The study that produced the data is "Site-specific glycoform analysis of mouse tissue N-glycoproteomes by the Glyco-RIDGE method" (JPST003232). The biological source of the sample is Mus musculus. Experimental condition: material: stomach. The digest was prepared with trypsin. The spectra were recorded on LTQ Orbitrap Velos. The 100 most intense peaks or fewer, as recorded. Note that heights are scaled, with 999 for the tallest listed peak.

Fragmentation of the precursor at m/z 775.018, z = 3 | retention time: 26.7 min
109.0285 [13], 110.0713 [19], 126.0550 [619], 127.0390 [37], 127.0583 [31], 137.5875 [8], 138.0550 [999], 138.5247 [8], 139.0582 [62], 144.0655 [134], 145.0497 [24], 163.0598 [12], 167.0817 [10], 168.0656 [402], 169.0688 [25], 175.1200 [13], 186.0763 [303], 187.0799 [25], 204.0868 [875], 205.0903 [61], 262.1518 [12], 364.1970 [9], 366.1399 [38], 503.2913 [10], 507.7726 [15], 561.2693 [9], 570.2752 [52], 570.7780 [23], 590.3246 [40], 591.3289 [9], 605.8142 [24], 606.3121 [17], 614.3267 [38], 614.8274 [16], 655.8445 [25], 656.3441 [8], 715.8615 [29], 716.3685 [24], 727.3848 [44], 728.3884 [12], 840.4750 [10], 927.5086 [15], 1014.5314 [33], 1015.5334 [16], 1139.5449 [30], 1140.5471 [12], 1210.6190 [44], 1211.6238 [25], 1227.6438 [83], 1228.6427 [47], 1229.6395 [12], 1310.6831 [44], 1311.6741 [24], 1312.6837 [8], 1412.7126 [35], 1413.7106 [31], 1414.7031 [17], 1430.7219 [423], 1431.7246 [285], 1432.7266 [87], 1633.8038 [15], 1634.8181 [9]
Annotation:
y(1)	175.1200
y(2)	262.1518
y(5)	590.3246
y(6)	727.3848
y(7)	840.4750
y(8)	927.5086
y(9)	1014.5314
y(9)(2+)	507.7726
HexNAc fragment oxonium	138.0550
HexNAc fragment oxonium	144.0655
HexNAc-2H2O oxonium	168.0656
HexNAc-H2O oxonium	186.0763
HexNAc oxonium	204.0868
HexHexNAc oxonium	366.1399
Y0(2+)	614.3267
Y1(2+)	715.8615
Y0	1227.6438
Y1	1430.7219
Y2	1633.8038
immonium H	110.0713
HexNAc fragment oxonium isotope	139.0582
HexNAc-2H2O oxonium isotope	169.0688
HexNAc-H2O oxonium isotope	187.0799
HexNAc oxonium isotope	205.0903
y(5) isotope	591.3289
Y0(2+) isotope	614.8274
Y1(2+) isotope	716.3685
y(6) isotope	728.3884
y(9) isotope	1015.5334
Y0 isotope	1228.6427
Y0 2nd isotope	1229.6395
Y1 isotope	1431.7246
Y1 2nd isotope	1432.7266
Y2 isotope	1634.8181
First choice: VN[Glycan:HexNAc3Hex3]SSLHSQISR (strong, 90%)
PTMs: an N-glycan of composition HexNAc3Hex3 on N2; Monoisotopic mass: 2322.0333 Da; Intensity explained: 78%; Cleavages seen: 7 of 10; Measured neutral mass: 2322.032 Da